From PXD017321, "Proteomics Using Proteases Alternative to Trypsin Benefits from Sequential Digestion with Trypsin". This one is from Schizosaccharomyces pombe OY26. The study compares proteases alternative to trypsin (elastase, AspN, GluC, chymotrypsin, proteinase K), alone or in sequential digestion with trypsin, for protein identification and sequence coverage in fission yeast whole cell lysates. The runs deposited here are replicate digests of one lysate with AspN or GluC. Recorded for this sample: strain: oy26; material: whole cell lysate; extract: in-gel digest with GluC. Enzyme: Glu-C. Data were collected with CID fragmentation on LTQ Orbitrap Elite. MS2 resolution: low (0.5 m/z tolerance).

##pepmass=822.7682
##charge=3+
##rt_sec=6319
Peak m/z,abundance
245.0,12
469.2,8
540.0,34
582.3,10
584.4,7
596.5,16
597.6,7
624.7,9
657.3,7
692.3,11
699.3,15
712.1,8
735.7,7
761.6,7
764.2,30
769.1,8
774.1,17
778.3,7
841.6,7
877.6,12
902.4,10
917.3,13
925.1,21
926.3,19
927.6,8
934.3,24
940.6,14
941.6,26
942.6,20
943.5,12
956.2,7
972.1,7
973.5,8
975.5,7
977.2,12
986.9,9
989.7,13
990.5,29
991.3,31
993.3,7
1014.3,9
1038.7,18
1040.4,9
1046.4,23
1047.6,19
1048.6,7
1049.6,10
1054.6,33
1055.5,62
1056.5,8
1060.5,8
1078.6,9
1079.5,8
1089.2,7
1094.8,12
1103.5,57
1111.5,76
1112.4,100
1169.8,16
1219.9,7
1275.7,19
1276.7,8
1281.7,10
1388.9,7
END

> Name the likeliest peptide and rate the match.
KAGLVDDLEHLGYDVKLIQNPE (almost certain, 99%)

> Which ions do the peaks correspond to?
1111.5 = b20 2+ | 1055.5 = y9 | 540.0 = b10 2+ | 1054.6 = b19 2+ | 764.2 = b14 2+ | 990.5 = b18 2+ or y17-H2O 2+ | 941.6 = b9 | 934.3 = b17 2+ | 925.1 = b17-H2O 2+ | 942.6 = b9 isotope | 1275.7 = y11 | 774.1 = b21 3+ or y21-H2O 3+ | 1169.8 = y21 2+ | 596.5 = b11 2+ | 699.3 = b7 | 940.6 = y8 | 245.0 = y2 | 877.6 = b16 2+ | 582.3 = y5-H2O | 624.7 = b12 2+ | 1078.6 = b10 | 1056.5 = y9 isotope | 1276.7 = y11 isotope | 1060.5 = b10-H2O | 1079.5 = b10 isotope | 584.4 = b6 | 841.6 = y7 | 1388.9 = y12

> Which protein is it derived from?
Arginase (aru1, Q10066), residues 49 to 70.